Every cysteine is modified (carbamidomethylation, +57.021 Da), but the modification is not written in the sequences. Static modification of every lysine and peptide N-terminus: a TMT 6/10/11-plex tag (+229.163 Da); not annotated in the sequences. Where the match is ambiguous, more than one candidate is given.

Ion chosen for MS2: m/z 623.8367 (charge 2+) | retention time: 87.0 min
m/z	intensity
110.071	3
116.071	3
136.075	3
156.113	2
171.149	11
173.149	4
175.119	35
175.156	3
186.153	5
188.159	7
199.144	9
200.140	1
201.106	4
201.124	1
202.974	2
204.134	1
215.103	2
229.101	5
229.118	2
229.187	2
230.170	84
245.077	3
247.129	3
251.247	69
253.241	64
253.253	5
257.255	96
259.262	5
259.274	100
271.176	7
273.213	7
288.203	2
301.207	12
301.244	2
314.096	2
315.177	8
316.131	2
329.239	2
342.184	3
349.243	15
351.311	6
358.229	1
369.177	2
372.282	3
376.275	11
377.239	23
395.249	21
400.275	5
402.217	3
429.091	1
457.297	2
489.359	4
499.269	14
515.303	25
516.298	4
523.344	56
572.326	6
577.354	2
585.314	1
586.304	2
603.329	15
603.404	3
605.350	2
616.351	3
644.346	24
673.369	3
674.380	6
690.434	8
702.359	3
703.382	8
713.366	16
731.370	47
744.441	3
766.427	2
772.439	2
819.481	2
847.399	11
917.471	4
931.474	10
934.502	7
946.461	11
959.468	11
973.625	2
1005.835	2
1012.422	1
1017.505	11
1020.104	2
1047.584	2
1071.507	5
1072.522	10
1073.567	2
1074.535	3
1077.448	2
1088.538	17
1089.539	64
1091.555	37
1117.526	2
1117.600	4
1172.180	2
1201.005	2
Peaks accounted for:
* 175.119 = y1
* 288.203 = y2
* 516.298 = y4
* 603.329 = y5
* 847.399 = y7
* 946.461 = y8
* 301.207 = b1
* 400.275 = b2
* 515.303 = b3
* 644.346 = b4
* 731.370 = b5
* 959.468 = b7
* 271.176 = y2-NH3
* 402.217 = y3-NH3
* 499.269 = y4-NH3
* 585.314 = y5-H2O
* 586.304 = y5-NH3
* 713.366 = b5-H2O
* 273.213 = a1
* 372.282 = a2
* 616.351 = a4
* 703.382 = a5
* 931.474 = a7
* 316.131 = SPM internal
* 342.184 = PML internal
* 230.170 = tag ion
Proposed peptides:
1. AVDESPMLR - almost certain, 99%
Modifications: only the fixed ones; Chemical formula: C50[13C]4H92N13[15N]O17S; Explained intensity: 32%; Backbone bonds with an ion: 7 of 8; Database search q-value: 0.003

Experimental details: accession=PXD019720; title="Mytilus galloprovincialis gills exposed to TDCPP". The sample was prepared from Mytilus galloprovincialis. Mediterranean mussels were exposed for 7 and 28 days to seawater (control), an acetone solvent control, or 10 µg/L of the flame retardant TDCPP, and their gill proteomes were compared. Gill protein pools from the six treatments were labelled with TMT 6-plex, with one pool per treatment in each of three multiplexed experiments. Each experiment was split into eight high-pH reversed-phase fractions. Proteolysis: trypsin. The instrument in this experiment was LTQ Orbitrap Elite.